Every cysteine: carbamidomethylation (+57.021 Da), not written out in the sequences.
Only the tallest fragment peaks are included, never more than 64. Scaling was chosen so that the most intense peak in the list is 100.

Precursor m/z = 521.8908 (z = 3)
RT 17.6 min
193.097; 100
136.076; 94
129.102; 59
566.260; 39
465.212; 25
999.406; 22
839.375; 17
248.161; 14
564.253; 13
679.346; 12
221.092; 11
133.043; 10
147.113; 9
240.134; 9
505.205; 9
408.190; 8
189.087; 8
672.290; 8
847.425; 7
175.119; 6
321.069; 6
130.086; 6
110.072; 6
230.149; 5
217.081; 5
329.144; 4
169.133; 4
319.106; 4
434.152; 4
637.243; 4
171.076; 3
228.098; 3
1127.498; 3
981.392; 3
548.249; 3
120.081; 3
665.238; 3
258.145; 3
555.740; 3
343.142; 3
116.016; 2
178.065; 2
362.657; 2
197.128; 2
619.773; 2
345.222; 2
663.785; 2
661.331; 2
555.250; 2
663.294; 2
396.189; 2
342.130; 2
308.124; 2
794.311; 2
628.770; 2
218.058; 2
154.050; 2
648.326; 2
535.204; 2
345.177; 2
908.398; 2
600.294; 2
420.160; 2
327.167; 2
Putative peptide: GYSEKCCLTGCTK (confidence 99%)
Modified residues: only the fixed ones; Chemical formula: C62H102N18O23S3; Calculated monoisotopic mass: 1562.6527 Da; Intensity explained: 87%; Cleavages seen: 11 of 12; Order taken from the database: G1-Y2
Explained peaks: y1-H2O at 129.102; y1-NH3 at 130.086; Imm-C(cam) at 133.043; Imm-Y at 136.076; y1 at 147.113; int(SE-CO) at 189.087; a2 at 193.097; int(SE) at 217.081; int(GC) at 218.058; b2 at 221.092; y2-H2O at 230.149; int(EK-H2O) at 240.134; y2 at 248.161; int(EK) at 258.145; b3 at 308.124; int(TGC) at 319.106; int(CC) at 321.069; int(SEK-H2O) at 327.167; int(SEK) at 345.177; y3 at 408.190; int(CCL) at 434.152; y4 at 465.212; int(SEKC) at 505.205; int(CCLT) at 535.204; y5-H2O at 548.249; y9-H2O^2+ at 555.250; y9-NH3^2+ at 555.740; y9^2+ at 564.253; y5 at 566.260; y10-H2O^2+ at 619.773; y10^2+ at 628.770; y6-H2O at 661.331; y11^2+ at 672.290; y6 at 679.346; y7 at 839.375; y8 at 999.406; y9 at 1127.498

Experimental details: Sample conditions: run type: standard. The data were collected using HCD fragmentation. The sample consists of synthetic peptides.